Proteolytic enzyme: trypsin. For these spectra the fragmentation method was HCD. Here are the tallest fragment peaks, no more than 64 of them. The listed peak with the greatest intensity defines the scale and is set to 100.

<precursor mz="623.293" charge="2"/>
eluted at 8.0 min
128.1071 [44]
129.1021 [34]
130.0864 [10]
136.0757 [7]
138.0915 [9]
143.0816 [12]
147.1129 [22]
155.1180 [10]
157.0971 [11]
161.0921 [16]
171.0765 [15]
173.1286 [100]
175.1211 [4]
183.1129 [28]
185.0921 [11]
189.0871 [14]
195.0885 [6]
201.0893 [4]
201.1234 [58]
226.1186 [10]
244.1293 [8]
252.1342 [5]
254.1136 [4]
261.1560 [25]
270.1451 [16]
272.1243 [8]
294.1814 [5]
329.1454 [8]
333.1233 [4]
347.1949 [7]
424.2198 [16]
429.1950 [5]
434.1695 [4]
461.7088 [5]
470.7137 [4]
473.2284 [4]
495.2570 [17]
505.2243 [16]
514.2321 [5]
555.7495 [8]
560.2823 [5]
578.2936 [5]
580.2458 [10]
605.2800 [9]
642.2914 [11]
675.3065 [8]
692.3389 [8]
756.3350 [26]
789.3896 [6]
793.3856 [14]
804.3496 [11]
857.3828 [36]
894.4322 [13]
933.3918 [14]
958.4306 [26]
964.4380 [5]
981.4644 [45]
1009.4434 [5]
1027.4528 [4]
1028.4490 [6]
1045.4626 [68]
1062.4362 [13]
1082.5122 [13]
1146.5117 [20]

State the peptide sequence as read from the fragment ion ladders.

The precursor sits at m/z 623.293 with charge 2+, so the neutral mass is 1244.571 Da.

We read the y series from the C-terminus, starting from water plus a proton (19.018):
y1 147.1129: +128.0951 = K
y2 261.1560: +114.0431 = N
y3 424.2198: +163.0638 = Y
y4 495.2570: +71.0372 = A
y5 642.2914: +147.0344 = M(+15.99)
y6 756.3350: +114.0436 = N
y7 857.3828: +101.0478 = T
y8 958.4306: +101.0478 = T
y9 1045.4626: +87.0320 = S
y10 1146.5117: +101.0491 = T
Remaining mass between the last y ion and MH+: 99.07 = V

With a calculated mass of 1244.571 Da, VTSTTNM[Oxidation]AYNK is the matched peptide.

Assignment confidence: very high, 99%
Fragment matches: 129.1021 y1-H2O | 130.0864 y1-NH3 | 136.0757 imm Y | 147.1129 y1 | 161.0921 int(TS-CO) | 171.0765 int(TS-H2O) | 173.1286 a2 | 183.1129 b2-H2O | 189.0871 int(TS) | 201.1234 b2 | 244.1293 y2-NH3 | 261.1560 y2 | 270.1451 b3-H2O | 333.1233 int(NM[Oxidation]A) | 424.2198 y3 | 429.1950 y7++ | 434.1695 int(TNM[Oxidation]A) | 470.7137 y8-H2O++ | 495.2570 y4 | 514.2321 y9-H2O++ | 578.2936 y5-CH4SO | 642.2914 y5 | 692.3389 y6-CH4SO | 756.3350 y6 | 793.3856 y7-CH4SO | 804.3496 b8-H2O | 857.3828 y7 | 894.4322 y8-CH4SO | 958.4306 y8 | 981.4644 y9-CH4SO | 1027.4528 y9-H2O | 1028.4490 y9-H2O 13C | 1045.4626 y9 | 1082.5122 y10-CH4SO | 1146.5117 y10
Another precursor seems to contribute: SPEEEDQEAGR, charge 2, m/z 623.76; its peaks: 175.1211 y1 | 185.0921 b2 | 560.2823 y5 | 675.3065 y6 | 933.3918 y8 | 1062.4362 y9